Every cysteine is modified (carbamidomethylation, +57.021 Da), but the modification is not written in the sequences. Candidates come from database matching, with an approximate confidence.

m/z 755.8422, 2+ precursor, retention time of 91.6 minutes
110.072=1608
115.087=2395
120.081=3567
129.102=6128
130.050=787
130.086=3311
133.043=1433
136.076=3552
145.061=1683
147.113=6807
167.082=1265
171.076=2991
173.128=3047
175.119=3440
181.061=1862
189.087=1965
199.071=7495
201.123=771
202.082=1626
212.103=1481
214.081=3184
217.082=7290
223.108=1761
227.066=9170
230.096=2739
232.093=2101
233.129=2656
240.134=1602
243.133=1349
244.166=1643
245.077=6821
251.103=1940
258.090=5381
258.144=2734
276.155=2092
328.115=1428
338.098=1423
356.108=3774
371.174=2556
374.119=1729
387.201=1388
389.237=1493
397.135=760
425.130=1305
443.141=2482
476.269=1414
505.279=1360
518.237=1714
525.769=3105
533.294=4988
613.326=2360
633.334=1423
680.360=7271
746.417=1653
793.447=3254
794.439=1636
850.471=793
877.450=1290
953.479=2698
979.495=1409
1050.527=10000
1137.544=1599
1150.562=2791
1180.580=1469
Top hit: EDESPCIFGSIEK - confident, 99%
Modified residues: only the fixed ones | Precursor mass error: +2.7 ppm | Cleavages seen: 11 of 12 | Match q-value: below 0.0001
Fragment matches:
110.072=1608 = ?
115.087=2395 = ?
120.081=3567 = imm. F
129.102=6128 = y1-H2O
130.050=787 = ?
130.086=3311 = y1-NH3
133.043=1433 = imm. C(cam)
136.076=3552 = ?
145.061=1683 = int. GS
147.113=6807 = y1
167.082=1265 = ?
171.076=2991 = ?
173.128=3047 = int. SI-CO
175.119=3440 = ?
181.061=1862 = ?
189.087=1965 = ?
199.071=7495 = ?
201.123=771 = int. SI
202.082=1626 = ?
212.103=1481 = ?
214.081=3184 = ?
217.082=7290 = a2
223.108=1761 = ?
227.066=9170 = b2-H2O
230.096=2739 = int. PC-CO
232.093=2101 = ?
233.129=2656 = ?
240.134=1602 = ?
243.133=1349 = int. IE
244.166=1643 = ?
245.077=6821 = b2
251.103=1940 = ?
258.090=5381 = int. PC
258.144=2734 = y2-H2O
276.155=2092 = y2
328.115=1428 = ?
338.098=1423 = ?
356.108=3774 = b3-H2O
371.174=2556 = int. PCI
374.119=1729 = b3
387.201=1388 = ?
389.237=1493 = y3
397.135=760 = ?
425.130=1305 = ?
443.141=2482 = b4-H2O
476.269=1414 = y4
505.279=1360 = ?
518.237=1714 = ?
525.769=3105 = y9²⁺
533.294=4988 = y5
613.326=2360 = ?
633.334=1423 = ?
680.360=7271 = y6
746.417=1653 = ?
793.447=3254 = y7
794.439=1636 = ?
850.471=793 = ?
877.450=1290 = ?
953.479=2698 = y8
979.495=1409 = ?
1050.527=10000 = y9
1137.544=1599 = y10
1150.562=2791 = ?
1180.580=1469 = ?

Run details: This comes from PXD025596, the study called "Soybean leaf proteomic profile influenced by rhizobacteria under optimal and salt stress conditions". Sampled organism(s): Glycine max. Digestion: trypsin. MS used: Q Exactive HF.